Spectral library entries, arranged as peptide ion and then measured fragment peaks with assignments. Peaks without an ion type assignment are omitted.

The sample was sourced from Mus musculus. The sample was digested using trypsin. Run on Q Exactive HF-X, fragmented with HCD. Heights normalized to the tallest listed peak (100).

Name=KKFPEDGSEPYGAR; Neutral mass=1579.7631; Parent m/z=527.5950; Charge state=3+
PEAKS
102.055 (I=23) [imm(E)]
120.081 (I=40) [imm(F)]
129.103 (I=74) [b2++]
136.076 (I=73) [imm(Y)]
175.119 (I=15) [y1]
193.098 (I=6) [int YG-CO]
221.092 (I=18) [int YG]
227.103 (I=6) [int PE]
282.151 (I=53) [y5++]
303.178 (I=20) [y3]
404.267 (I=7) [b3]
436.219 (I=6) [b8-H2O++]
449.217 (I=7) [y4-NH3]
466.242 (I=25) [y4]
509.747 (I=9) [b9++]
563.294 (I=100) [y5]
692.337 (I=7) [y6]
836.394 (I=6) [y8]
889.442 (I=8) [b8]
1018.487 (I=9) [b9]
Chance of being right: 99%